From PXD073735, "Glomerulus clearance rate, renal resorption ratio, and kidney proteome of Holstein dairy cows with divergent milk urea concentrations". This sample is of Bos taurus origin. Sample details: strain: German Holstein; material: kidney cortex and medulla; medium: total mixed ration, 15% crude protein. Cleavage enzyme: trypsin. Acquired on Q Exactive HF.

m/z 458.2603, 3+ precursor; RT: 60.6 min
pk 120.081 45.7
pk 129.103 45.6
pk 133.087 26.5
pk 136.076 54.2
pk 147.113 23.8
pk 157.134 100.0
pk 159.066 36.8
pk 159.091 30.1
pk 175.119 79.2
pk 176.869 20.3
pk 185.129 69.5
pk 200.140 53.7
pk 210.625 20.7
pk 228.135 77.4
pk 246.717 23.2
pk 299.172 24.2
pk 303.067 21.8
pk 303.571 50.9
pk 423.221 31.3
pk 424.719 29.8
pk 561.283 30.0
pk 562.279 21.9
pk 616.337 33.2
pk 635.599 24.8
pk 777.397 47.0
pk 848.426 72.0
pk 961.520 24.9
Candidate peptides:
1. LALNIADDMLKR 90%
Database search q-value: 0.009; Protein: 2-amino-3-ketobutyrate coenzyme A ligase, mitochondrial (GCAT, Q0P5L8); Residues: 358-369
Labelled peaks: 157.134: a2, 175.119: y1, 185.129: b2, 200.140: y3-17(2+), 228.135: int(LN), 299.172: int(ALN), 424.719: y7(2+), 777.397: y6, 848.426: y7, 961.520: y8